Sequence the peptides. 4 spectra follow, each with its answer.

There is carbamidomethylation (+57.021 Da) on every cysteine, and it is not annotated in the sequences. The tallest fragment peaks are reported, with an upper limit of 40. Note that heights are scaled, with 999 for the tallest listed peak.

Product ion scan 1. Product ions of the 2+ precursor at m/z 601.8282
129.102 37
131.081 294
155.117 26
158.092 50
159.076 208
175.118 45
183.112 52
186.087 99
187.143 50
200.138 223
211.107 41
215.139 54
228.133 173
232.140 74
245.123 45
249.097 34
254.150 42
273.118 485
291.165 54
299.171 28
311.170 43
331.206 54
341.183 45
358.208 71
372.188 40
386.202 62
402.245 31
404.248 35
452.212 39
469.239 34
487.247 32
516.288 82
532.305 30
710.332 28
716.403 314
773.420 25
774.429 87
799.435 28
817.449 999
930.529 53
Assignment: SANITISNAVGR (confidence 0.99)
Calculated monoisotopic mass: 1201.6415 Da; Error: +0.3 ppm; Share of listed intensity explained: 85%
Peak assignments:
m/z 817.449: y8
m/z 273.118: b3
m/z 716.403: y7
m/z 131.081: a2
m/z 200.138: internal NI-28
m/z 159.076: b2
m/z 228.133: internal NI
m/z 186.087: internal AN
m/z 516.288: y5
m/z 232.140: y2
m/z 358.208: a4
m/z 386.202: b4
m/z 331.206: y3
m/z 215.139: internal IT
m/z 930.529: y9
m/z 187.143: internal IT-28
m/z 158.092: y1-17
m/z 245.123: a3
m/z 175.118: y1
m/z 372.188: internal SNAV
m/z 469.239: b5-18
m/z 487.247: b5
m/z 402.245: y4
m/z 299.171: internal ANI
m/z 799.435: y8-18

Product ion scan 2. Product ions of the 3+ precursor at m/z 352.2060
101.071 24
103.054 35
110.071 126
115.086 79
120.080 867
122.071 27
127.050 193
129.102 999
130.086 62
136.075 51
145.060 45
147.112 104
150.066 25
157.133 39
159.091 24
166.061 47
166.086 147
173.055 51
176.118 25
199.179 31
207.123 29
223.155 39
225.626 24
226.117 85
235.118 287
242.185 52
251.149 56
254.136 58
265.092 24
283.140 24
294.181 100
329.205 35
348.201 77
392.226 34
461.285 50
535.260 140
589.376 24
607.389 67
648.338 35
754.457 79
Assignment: GDKPHLLKF (confidence 0.99)
Calculated monoisotopic mass: 1053.5971 Da; Error: -0.9 ppm; Share of listed intensity explained: 42%
Peak assignments:
m/z 120.080: immonium F
m/z 166.086: y1
m/z 535.260: b5
m/z 110.071: immonium H
m/z 294.181: y2
m/z 754.457: y6
m/z 348.201: internal PHL
m/z 173.055: b2
m/z 461.285: internal PHLL
m/z 145.060: a2
m/z 329.205: y5^2+
m/z 648.338: b6
m/z 283.140: b3-18
m/z 589.376: internal PHLLK

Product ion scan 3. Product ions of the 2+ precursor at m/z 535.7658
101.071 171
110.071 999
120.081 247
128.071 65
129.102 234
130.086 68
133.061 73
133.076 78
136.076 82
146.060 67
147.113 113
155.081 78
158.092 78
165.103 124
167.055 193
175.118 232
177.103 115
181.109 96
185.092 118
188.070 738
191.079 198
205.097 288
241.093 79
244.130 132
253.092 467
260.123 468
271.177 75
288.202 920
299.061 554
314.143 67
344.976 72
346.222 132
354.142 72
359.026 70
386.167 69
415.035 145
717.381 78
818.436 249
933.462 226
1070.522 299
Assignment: HDTATAADLR (confidence 0.99)
Calculated monoisotopic mass: 1069.5152 Da; Error: +1.7 ppm; Share of listed intensity explained: 44%
Peak assignments:
m/z 110.071: immonium H
m/z 288.202: y2
m/z 253.092: b2
m/z 1070.522: parent
m/z 818.436: y8
m/z 175.118: y1
m/z 933.462: y9
m/z 244.130: internal ATA
m/z 158.092: y1-17
m/z 717.381: y7
m/z 271.177: y2-17
m/z 354.142: b3

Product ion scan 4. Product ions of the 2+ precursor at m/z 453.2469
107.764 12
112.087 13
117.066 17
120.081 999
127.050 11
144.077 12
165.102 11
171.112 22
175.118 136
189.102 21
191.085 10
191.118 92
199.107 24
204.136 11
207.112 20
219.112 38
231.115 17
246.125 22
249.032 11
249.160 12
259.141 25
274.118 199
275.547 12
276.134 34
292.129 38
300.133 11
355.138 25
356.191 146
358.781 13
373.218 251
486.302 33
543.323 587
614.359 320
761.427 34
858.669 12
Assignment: GSFAGLPTR (confidence 0.90)
Calculated monoisotopic mass: 904.4767 Da; Error: +2.8 ppm; Share of listed intensity explained: 93%
Peak assignments:
m/z 120.081: immonium F
m/z 543.323: y5
m/z 614.359: y6
m/z 373.218: y3
m/z 274.118: b3-18
m/z 356.191: y3-17
m/z 175.118: y1
m/z 191.118: internal FA-28
m/z 219.112: internal FA
m/z 292.129: b3
m/z 761.427: y7
m/z 276.134: internal FAG
m/z 486.302: y4
m/z 259.141: y2-17
m/z 199.107: internal PT
m/z 171.112: internal GL
m/z 117.066: a2
m/z 112.087: immonium R-17
m/z 127.050: b2-18

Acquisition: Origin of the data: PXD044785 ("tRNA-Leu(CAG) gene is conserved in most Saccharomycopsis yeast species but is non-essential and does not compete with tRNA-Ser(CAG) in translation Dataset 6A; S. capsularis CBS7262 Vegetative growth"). The biological material was derived from Saccharomycopsis capsularis. Peptides were produced with trypsin as the protease. Note that the instrument was Q Exactive. Processing: isotope clusters collapsed and converted to charge 1; other peaks left as measured.